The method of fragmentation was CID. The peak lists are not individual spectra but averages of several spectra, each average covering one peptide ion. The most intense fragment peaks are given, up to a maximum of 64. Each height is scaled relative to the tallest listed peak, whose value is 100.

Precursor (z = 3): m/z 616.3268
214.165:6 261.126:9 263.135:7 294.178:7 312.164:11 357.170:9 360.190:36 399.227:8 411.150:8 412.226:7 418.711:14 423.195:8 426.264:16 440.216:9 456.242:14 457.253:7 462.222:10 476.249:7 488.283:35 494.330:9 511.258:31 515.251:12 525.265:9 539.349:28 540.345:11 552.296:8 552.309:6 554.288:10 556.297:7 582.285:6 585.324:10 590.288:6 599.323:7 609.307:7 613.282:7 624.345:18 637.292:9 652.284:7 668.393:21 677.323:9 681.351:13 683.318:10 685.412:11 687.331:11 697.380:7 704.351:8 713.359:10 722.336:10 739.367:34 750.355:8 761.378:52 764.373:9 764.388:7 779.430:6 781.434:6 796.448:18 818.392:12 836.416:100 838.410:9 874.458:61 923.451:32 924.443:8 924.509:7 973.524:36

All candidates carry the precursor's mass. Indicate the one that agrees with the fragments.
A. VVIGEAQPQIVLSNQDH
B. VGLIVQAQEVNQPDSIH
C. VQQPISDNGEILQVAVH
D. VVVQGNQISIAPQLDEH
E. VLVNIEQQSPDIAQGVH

Answer: E
Matched b and y ions per candidate: 3 for A, 2 for B, 1 for C, 2 for D and 16 for E.

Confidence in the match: 99%
Marked peaks: y3 312.164, internal-NIE 357.170, y8++ 418.711, y4-NH3 423.195, b4 426.264, y4 440.216, internal-VNIE 456.242, internal-VNIE isotope 457.253, y9++ 462.222, y5 511.258, internal-PDIAQ 525.265, b5 539.349, b5 isotope 540.345, internal-PDIAQG 582.285, y11++ 590.288, y6 624.345, b6 668.393, y7-NH3 722.336, y7 739.367, b7-NH3 779.430, b7 796.448, y8-H2O 818.392, y8 836.416, y16++ 874.458, y9 923.451, y9 isotope 924.443, b8 924.509